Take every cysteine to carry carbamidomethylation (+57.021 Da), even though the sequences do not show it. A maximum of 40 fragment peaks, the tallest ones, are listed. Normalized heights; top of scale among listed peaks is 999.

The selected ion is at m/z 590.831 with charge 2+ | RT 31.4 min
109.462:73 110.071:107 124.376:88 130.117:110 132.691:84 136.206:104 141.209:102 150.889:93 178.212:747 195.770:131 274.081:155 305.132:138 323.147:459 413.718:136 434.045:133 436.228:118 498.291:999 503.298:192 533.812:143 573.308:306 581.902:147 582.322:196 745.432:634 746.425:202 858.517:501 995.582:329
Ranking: {"GQHIK(+114.04)QLSR": "99%"}
Chemical formula: C49H85N19O15
Cleavages seen: 4 of 8
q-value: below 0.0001
Measured neutral mass: 1179.647 Da
Residues whose order the peaks leave open: G1-Q2, Q6-R9
Fragment assignments:
* 110.071 = imm. H
* 305.132 = b3-H2O
* 323.147 = b3
* 436.228 = b4
* 498.291 = y7²⁺
* 503.298 = y4
* 582.322 = prec-NH3²⁺
* 745.432 = y5
* 858.517 = y6
* 995.582 = y7

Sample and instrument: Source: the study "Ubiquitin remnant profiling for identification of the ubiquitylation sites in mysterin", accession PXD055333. The biological material was derived from Homo sapiens. Recorded for this sample: strain: HEK293T; material: cells; genotype: mysterin RING finger mutant (H4014N) overexpression; extract: K-ε-GG ubiquitin remnant peptide enrichment. The digesting enzyme was trypsin. These are HCD spectra acquired on Orbitrap Fusion Lumos.